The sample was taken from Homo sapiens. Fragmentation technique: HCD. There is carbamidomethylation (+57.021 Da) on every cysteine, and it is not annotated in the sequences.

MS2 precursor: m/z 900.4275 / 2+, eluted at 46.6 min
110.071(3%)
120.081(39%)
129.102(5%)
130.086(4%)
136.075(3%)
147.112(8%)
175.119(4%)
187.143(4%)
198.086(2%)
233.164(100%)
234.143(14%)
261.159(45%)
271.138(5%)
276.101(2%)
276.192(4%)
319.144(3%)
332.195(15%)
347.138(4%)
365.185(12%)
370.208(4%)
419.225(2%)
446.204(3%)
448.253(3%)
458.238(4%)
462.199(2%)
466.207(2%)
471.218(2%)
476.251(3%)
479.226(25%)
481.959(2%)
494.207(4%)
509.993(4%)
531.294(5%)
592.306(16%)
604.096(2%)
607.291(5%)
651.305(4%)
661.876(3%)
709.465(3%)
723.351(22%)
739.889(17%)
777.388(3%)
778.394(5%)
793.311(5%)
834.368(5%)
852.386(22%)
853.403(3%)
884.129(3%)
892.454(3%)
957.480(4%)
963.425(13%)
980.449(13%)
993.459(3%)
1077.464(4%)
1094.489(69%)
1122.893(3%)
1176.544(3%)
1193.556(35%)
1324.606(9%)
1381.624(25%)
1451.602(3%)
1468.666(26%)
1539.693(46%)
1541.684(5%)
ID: FIASGMVNQEMLNMSK [0.99]
Modifications: none | Calculated monoisotopic mass: 1798.8416 Da | Share of listed intensity explained: 84% | Bonds covered: 14 of 15 | Neutral mass: 1798.840 Da
Ions assigned:
- 147.112: y1
- 234.143: y2
- 365.185: y3
- 479.226: y4
- 592.306: y5
- 723.351: y6
- 852.386: y7
- 980.449: y8
- 1094.489: y9
- 1193.556: y10
- 1324.606: y11
- 1381.624: y12
- 1468.666: y13
- 1539.693: y14
- 261.159: b2
- 332.195: b3
- 419.225: b4
- 476.251: b5
- 607.291: b6
- 129.102: y1-H2O
- 130.086: y1-NH3
- 462.199: y4-NH3
- 834.368: y7-H2O
- 963.425: y8-NH3
- 1077.464: y9-NH3
- 1176.544: y10-NH3
- 458.238: b5-H2O
- 233.164: a2
- 448.253: a5
- 276.101: internal SGM
- 347.138: internal ASGM
- 446.204: internal LNMS
- 471.218: internal VNQE
- 120.081: Imm-F